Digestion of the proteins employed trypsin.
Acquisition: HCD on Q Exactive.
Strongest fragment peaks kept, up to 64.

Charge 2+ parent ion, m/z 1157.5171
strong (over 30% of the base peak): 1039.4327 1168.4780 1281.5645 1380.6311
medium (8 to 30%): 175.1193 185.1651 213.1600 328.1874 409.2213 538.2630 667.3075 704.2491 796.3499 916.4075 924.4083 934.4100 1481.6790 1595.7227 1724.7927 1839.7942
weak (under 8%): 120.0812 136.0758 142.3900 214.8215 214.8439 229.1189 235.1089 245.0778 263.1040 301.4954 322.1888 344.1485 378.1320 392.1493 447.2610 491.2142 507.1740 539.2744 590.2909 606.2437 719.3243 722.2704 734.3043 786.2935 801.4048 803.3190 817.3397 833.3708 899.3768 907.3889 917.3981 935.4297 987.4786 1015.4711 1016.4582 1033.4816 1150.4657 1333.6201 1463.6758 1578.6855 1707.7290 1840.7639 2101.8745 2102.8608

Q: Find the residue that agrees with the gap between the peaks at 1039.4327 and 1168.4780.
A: The interval measures 129.0453 and matches glutamate (E), residue mass 129.0426.

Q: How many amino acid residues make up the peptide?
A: 19 residues in total.

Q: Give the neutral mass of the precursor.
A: 2313.020 Da, calculated as (m/z − 1.00728) × 2.

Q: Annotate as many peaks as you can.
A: y1 +R (175.1193) | y2 +F (322.1888) | y3 +S (409.2213) | y4 +E (538.2630) | y5 +E (667.3075) | y6 +E (796.3499) | y7 +Q (924.4083) | y8 +D (1039.4327) | y9 +E (1168.4780) | y10 +L (1281.5645) | y11 +V (1380.6311) | y12 +T (1481.6790) | y13 +N (1595.7227) | y15 +DE (1839.7942) | y17 +DF (2101.8745) | b2 +VI (213.1600) | b3 +D (328.1874) | b6 +FDE (719.3243) | b7 +N (833.3708) | b8 +T (934.4100) | b9 +V (1033.4816) | y7-NH3 (907.3889) | y9-H2O (1150.4657) | y12-H2O (1463.6758) | y13-NH3 (1578.6855) | y14-NH3 (1707.7290) | b8-H2O (916.4075) | b8-NH3 (917.3981) | b9-H2O (1015.4711) | b9-NH3 (1016.4582) | a2 (185.1651) | internal-ID (229.1189) | internal-SF (235.1089) | internal-DE (245.0778) | internal-DF (263.1040) | internal-DFD (378.1320) | internal-FDE (392.1493) | internal-IDFD (491.2142) | internal-DFDE (507.1740) | F immonium (120.0812) | y17 13C (2102.8608)

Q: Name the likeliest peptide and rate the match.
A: VIDFDENTVLEDQEEESFR
Confidence: 0.99
Other possibilities: none in contention

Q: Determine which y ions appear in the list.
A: y1, y2, y3, y4, y5, y6, y7, y8, y9, y10, y11, y12, y13, y15 and y17.

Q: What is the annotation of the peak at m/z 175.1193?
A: m/z 175.1193 is identified as y1, representing the last residue (R), charge 1+.

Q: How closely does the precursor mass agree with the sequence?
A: Calc. m/z 1157.5215, error -3.8 ppm.